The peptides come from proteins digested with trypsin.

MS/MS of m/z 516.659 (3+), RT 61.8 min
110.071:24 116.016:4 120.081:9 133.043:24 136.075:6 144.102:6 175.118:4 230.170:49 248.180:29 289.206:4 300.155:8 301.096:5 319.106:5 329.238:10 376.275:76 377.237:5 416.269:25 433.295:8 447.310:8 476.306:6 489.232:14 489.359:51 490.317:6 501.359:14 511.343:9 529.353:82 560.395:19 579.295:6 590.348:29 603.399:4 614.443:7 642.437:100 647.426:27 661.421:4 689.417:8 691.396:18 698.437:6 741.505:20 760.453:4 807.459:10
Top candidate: [+229.1629]-VSLIVC[+57.0215]SALK[+229.1629]
Probability: 0.99
Mods: a TMT 6/10/11-plex tag on the N-terminus, carbamidomethylation on C6 and a TMT 6/10/11-plex tag on K10
Share of listed intensity explained: 71%
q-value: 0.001
Neutral mass: 1546.955 Da
Order not fixed by the main ion series: none
Labelled peaks:
ion	m/z
y1+	376.275
y2+	489.359
y3+	560.395
y4+	647.426
y5+	807.459
b1+	329.238
b2+	416.269
b3+	529.353
b4+	642.437
b5+	741.505
b3-H2O+	511.343
a3+	501.359
a4+	614.443
int(C[+57.0215]SA-H2O)	301.096
int(C[+57.0215]SA)	319.106
immonium C(cam)	133.043
tag ion	230.170